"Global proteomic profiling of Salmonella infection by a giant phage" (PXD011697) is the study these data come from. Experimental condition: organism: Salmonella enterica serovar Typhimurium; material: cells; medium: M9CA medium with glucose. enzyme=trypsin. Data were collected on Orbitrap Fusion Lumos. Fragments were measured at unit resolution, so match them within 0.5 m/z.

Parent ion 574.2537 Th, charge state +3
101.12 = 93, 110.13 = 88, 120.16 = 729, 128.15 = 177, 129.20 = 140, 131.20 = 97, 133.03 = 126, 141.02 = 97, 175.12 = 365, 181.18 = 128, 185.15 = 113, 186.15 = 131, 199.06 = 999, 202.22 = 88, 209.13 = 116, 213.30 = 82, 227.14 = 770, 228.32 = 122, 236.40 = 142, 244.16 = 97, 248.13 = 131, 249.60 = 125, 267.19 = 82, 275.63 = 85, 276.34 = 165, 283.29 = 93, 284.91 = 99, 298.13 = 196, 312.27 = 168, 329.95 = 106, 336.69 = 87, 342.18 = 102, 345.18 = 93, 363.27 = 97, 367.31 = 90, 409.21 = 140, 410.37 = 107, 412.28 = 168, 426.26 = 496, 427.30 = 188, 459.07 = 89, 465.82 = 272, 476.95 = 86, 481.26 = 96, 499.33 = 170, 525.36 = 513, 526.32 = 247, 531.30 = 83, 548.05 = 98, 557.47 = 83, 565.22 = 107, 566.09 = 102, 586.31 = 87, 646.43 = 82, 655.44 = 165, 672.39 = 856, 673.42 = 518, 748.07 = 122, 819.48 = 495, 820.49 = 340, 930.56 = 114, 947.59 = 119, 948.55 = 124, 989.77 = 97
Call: (+26)-EAANSC(cam)DQFFVNHR
Confidence: 90%
Modified residues: an acetaldehyde adduct on the N-terminus and carbamidomethylation on C6
Calculated mass: 1719.7424 Da
Mass error: -1.8 ppm
Matched intensity: 57%
Backbone bonds with an ion: 11 of 13
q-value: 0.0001
Precursor neutral mass: 1719.739 Da
Ion assignments: imm H at 110.13 | imm F at 120.16 | a1 at 128.15 | y1 at 175.12 | a2 at 199.06 | b2-H2O at 209.13 | b2 at 227.14 | b3 at 298.13 | y2 at 312.27 | y5++ at 336.69 | y3-NH3 at 409.21 | b4 at 412.28 | y3 at 426.26 | y3 isotope at 427.30 | b5-H2O at 481.26 | b5 at 499.33 | y4 at 525.36 | y10++ at 655.44 | y5 at 672.39 | y12++ at 748.07 | y6 at 819.48 | y7 at 947.59